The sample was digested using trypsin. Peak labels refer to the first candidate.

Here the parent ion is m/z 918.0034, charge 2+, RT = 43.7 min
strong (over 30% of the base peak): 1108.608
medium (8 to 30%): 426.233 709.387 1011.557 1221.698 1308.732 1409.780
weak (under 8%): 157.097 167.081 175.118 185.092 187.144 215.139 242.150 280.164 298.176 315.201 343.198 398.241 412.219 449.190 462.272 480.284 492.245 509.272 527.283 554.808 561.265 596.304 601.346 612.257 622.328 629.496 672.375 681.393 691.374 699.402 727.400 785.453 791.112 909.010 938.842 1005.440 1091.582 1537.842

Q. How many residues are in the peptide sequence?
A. Length: 17 residues.

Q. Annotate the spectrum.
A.
y10	1108.608
y13	1409.780
y12	1308.732
y11	1221.698
b7-H2O	709.387
y9	1011.557
b4	426.233
b7	727.400
y10^2	554.808
b6-H2O	596.304
a7	699.402
b3-H2O	280.164
b5-H2O	509.272
y10-NH3	1091.582
y14	1537.842
b5	527.283
b2	185.092
b3	298.176
b2-H2O	167.081
y7	785.453
internal LQT	343.198
internal LQ	242.150
y1	175.118
a4	398.241
y6	672.375
y5	601.346
precursor-H2O^2	909.010
a2	157.097

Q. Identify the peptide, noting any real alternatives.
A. PSLQTSLPPELANNVVR
Estimated probability: 99%

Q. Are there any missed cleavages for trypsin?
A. Zero.

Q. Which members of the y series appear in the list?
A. y1, y5, y6, y7, y9, y10, y11, y12, y13 and y14.

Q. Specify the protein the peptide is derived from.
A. Complex 1 LYR protein domain-containing protein (Q9LUU1), residues 2 to 18; it is shared, with other genes numbering 1.

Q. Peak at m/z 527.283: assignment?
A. The peak at m/z 527.283 comes from b5, that is, the first 5 residues (PSLQT), charge 1+.